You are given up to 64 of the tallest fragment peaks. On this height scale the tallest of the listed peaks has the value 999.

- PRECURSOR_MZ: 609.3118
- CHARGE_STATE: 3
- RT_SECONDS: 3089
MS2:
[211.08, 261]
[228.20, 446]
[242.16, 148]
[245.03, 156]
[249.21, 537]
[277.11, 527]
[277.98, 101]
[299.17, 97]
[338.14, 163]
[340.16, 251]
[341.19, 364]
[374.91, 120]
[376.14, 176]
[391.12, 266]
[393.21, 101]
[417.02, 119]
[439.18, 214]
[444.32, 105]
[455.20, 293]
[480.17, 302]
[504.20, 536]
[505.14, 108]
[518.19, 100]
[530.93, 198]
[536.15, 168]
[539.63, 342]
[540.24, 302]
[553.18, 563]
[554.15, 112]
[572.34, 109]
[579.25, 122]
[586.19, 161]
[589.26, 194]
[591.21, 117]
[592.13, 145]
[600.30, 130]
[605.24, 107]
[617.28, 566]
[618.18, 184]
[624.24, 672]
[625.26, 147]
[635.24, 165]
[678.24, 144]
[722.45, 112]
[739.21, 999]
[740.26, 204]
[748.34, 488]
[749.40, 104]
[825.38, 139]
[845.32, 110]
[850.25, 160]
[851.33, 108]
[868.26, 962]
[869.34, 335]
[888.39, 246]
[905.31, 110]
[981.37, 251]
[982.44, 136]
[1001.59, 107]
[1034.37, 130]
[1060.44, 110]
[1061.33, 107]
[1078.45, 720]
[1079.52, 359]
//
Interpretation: LYVQIMPLEDANTYR (99%)
Molecular formula: C82H128N20O25S
Intensity explained: 65%
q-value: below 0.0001
Source protein: Vegetative catalase (katA, P26901)
Location: 258-272
Neutral mass: 1824.914 Da
Matched peaks:
338.14  y2
439.18  y3
553.18  y4
624.24  y5
739.21  y6
868.26  y7
981.37  y8
1078.45  y9
539.63  y9^2+
605.24  y10^2+
277.11  b2
376.14  b3
504.20  b4
617.28  b5
748.34  b6
845.32  b7
480.17  b8^2+
536.15  y4-17
1060.44  y9-18
600.30  b5-17
249.21  a2
589.26  a5
505.14  b4 iso1
554.15  y4 iso1
618.18  b5 iso1
625.26  y5 iso1
740.26  y6 iso1
749.40  b6 iso1
869.34  y7 iso1
982.44  y8 iso1
1079.52  y9 iso1

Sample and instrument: Sample from Bacillus subtilis subsp. subtilis NCIB 3610 = ATCC 6051 = DSM 10. Recorded for this sample: strain: NCIB 3610; material: pellicle biofilm cells; time: 28 h. The protease here was trypsin. Fragmentation was carried out by HCD. Fragment m/z values are accurate only to about 0.5.